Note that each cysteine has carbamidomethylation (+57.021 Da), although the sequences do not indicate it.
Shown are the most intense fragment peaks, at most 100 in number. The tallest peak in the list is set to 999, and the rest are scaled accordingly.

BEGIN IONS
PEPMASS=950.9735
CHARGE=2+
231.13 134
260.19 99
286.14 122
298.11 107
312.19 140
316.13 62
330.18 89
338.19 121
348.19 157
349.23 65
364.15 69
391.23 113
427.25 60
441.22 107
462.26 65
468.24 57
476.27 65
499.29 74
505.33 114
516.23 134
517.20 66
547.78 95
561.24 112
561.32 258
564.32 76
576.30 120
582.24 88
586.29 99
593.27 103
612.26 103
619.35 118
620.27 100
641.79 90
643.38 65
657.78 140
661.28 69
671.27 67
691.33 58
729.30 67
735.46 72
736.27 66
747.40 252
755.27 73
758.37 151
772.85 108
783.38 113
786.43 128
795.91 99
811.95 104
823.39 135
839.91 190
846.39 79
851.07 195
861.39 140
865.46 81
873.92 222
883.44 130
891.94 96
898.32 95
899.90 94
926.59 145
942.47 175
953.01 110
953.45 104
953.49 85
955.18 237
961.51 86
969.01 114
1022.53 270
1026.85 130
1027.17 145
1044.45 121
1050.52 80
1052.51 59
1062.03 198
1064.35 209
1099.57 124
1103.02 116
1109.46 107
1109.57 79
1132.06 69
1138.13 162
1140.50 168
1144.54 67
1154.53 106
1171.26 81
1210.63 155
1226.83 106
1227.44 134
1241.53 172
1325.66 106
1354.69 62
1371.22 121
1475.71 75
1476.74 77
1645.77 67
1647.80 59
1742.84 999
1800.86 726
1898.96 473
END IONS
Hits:
  FLSVEDTSFQWVDSLK [confident, 99%]
Modifications: none | Formula: C88H129N19O28 | Matched intensity: 16% | Source protein: Fatty acid synthase (Fasn, P19096) | Residues: 1408-1423 | Precursor neutral mass: 1899.932 Da | Cleavage: one end was not made by the enzyme
Annotated peaks:
- y2, 260.19
- b3-H2O, 330.18
- b3, 348.19
- y4, 462.26
- y5, 561.32
- b5, 576.30
- b6, 691.33
- y6, 747.40
- b8-H2O, 861.39
- p-NH3++, 942.47
- y8, 1022.53
- y9, 1109.57
- b10, 1154.53
- y10, 1210.63
- y11, 1325.66

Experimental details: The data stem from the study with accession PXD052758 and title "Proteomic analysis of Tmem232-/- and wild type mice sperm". The origin of the sample is Mus musculus. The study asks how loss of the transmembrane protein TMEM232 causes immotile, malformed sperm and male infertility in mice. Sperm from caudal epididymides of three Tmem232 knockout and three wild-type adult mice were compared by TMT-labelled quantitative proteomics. Sample details: material: sperm from caudal epididymis; time: 8 weeks old; multiplexed genotypes: Tmem232 knockout and wild type. Protease for the digest: trypsin. Instrument of acquisition: timsTOF Pro. Peaks come from MaxQuant's processed lists, in which most multiply charged fragments are given as 1+.